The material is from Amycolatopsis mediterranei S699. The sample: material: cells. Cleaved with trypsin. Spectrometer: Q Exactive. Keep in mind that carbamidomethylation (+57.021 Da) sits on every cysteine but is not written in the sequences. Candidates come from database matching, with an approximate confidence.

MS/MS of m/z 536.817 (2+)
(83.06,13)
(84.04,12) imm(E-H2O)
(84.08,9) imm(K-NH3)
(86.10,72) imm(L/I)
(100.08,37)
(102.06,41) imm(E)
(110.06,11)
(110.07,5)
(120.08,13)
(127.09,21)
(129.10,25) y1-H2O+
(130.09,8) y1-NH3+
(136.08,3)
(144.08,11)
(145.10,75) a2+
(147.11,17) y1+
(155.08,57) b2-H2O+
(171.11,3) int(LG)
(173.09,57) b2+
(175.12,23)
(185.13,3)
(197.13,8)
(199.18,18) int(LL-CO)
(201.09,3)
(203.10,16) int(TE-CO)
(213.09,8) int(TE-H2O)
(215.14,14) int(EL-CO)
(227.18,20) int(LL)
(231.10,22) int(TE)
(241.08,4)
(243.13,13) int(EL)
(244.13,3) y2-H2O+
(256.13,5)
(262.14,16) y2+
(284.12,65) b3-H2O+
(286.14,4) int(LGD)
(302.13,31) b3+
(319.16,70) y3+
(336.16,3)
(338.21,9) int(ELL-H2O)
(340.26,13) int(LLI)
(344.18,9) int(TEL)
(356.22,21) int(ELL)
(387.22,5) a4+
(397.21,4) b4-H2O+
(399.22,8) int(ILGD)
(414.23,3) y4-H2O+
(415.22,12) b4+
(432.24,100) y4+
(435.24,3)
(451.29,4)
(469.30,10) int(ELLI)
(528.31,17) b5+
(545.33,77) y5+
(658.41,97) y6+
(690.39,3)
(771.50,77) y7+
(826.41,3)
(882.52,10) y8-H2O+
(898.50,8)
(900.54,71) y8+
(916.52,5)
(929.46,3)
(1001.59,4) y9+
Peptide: ATELLILGDK
How sure: 99%
Could also be: none close
Mods: none
Chemical formula: C48H85N11O16
Intensity explained: 86%
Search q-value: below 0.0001
Protein match: Enoyl-CoA hydratase (RAM_35755, A0A9R0UC32)
Location: 173-182
Species: Amycolatopsis mediterranei
Measured neutral mass: 1071.619 Da